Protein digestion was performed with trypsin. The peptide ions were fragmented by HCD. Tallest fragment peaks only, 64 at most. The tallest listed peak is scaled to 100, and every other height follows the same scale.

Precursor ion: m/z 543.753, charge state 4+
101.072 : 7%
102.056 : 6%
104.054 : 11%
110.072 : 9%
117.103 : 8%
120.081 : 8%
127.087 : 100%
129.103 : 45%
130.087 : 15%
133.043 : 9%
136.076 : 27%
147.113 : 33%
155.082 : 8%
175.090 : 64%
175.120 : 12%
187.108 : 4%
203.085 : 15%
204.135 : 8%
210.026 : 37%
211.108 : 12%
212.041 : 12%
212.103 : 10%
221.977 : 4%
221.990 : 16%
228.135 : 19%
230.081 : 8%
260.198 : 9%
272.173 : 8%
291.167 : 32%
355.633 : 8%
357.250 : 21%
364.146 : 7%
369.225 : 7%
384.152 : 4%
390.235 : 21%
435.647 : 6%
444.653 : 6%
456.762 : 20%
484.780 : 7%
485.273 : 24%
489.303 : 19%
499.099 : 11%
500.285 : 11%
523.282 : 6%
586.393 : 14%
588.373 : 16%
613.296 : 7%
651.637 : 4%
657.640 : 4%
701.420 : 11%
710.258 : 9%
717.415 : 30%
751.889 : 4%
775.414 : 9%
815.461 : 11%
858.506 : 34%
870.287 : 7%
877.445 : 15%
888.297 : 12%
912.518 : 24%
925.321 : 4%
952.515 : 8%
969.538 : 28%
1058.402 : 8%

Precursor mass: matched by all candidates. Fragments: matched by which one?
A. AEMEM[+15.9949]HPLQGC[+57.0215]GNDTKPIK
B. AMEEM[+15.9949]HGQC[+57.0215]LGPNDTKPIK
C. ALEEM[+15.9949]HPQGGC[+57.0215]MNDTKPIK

The answer is B. b and y ions with a match: 6 for A, 11 for B and 6 for C.

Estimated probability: 0.98
Annotated peaks: 147.113 (y1) | 260.198 (y2) | 357.250 (y3) | 586.393 (y5) | 701.420 (y6) | 815.461 (y7) | 912.518 (y8) | 456.762 (y8(2+)) | 969.538 (y9) | 485.273 (y9(2+)) | 203.085 (b2) | 129.103 (y1-18) | 130.087 (y1-17) | 952.515 (y9-17) | 175.090 (a2) | 384.152 (internal GPND) | 101.072 (immonium Q) | 102.056 (immonium E) | 104.054 (immonium M) | 110.072 (immonium H) | 133.043 (immonium C(cam))